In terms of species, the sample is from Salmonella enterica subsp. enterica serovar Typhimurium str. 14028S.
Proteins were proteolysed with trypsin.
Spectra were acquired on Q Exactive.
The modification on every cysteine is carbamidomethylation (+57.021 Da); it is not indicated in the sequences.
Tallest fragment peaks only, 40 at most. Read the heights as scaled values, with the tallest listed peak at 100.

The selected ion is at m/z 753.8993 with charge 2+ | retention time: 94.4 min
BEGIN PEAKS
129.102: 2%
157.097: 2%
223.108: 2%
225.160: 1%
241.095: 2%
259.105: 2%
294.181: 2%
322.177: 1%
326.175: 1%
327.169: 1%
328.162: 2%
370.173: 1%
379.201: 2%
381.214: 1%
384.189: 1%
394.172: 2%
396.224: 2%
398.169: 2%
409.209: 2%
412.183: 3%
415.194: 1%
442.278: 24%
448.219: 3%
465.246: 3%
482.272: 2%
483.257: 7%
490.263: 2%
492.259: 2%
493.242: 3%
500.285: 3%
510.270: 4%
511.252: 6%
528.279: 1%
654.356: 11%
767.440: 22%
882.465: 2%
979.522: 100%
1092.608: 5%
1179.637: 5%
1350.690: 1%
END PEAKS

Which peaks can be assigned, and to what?
ion	m/z
y_9	979.522
y_4	442.278
y_7	767.440
y_6	654.356
b_6-NH3	511.252
y_11	1179.637
y_10	1092.608
b_6-H2O	510.270
a_6	500.285
b_2	157.097
a_2	129.102
y_8	882.465
int. GNS	259.105
b_4	328.162
int. PDPV	409.209
y_9²⁺	490.263
int. GNS-H2O	241.095
b_5-NH3	398.169
b_5	415.194
b_6	528.279
y_13	1350.690

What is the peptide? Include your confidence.
GVGNSIPDIPDPVAR 99%

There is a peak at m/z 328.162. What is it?
The peak at m/z 328.162 is assigned to b_4, which represents the first 4 residues (GVGN), charge 1+.

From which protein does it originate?
Maltose operon periplasmic protein (malM, P26478, Salmonella typhimurium), residues 184 to 198 (shared; other genes: 5).

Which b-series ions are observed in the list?
b2, b4, b5 and b6.